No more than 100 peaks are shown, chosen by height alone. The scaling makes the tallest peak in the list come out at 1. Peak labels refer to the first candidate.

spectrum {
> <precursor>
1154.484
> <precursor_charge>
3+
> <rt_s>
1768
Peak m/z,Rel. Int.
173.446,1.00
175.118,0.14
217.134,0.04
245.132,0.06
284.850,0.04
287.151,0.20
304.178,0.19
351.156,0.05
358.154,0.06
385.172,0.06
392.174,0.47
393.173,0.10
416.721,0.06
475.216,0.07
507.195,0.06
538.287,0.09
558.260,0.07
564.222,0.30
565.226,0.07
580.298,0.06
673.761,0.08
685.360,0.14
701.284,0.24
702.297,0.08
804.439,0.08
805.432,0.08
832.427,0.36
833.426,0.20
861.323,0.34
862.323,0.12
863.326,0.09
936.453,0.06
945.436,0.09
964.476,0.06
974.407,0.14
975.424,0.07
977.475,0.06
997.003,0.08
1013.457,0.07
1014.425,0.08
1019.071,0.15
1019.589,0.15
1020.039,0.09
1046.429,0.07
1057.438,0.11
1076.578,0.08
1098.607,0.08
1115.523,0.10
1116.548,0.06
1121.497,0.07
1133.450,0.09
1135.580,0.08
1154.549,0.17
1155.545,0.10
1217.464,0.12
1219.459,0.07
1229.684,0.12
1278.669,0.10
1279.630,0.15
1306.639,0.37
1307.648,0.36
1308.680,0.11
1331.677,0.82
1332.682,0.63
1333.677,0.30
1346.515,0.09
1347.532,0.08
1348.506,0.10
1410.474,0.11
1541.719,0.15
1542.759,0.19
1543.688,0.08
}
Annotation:
175.118 → y(1)
392.174 → y(3)
507.195 → y(4)
564.222 → y(5)
701.284 → y(6)
861.323 → y(7)
974.407 → y(8)
304.178 → b(2)
538.287 → b(4)
685.360 → b(5)
832.427 → b(6)
416.721 → b(6)^2+
1306.639 → b(10)
1057.438 → y(9)-CH4SO
1217.464 → y(10)-CH4SO
1346.515 → y(11)-CH4SO
287.151 → b(2)-NH3
580.298 → b(9)-H2O^2+
804.439 → a(6)
385.172 → internal-EPSA
393.173 → y(3) iso1
565.226 → y(5) iso1
833.426 → b(6) iso1
862.323 → y(7) iso1
863.326 → y(7) iso2
1307.648 → b(10) iso1
Possible sequences:
1) FRPHFFPFTEPSAEM(+15.99)DVEC(+57.02)M(+15.99)IC(+57.02)HGDGC(+57.02)R: 90%
Molecular formula: C148H213N41O46S5
Theoretical neutral mass: 3460.4192 Da
Bond coverage: 12 of 27
Source protein: Phenylalanine--tRNA ligase alpha subunit (pheS, Q8RHB4)
Organism: Fusobacterium nucleatum
Precursor neutral mass: 3460.430 Da

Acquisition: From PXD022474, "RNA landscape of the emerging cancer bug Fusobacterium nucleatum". The biological source of the sample is Fusobacterium nucleatum subsp. nucleatum ATCC 23726. Sample conditions: strain: ATCC 23726. Digestion: trypsin. Measured on Orbitrap Fusion (HCD).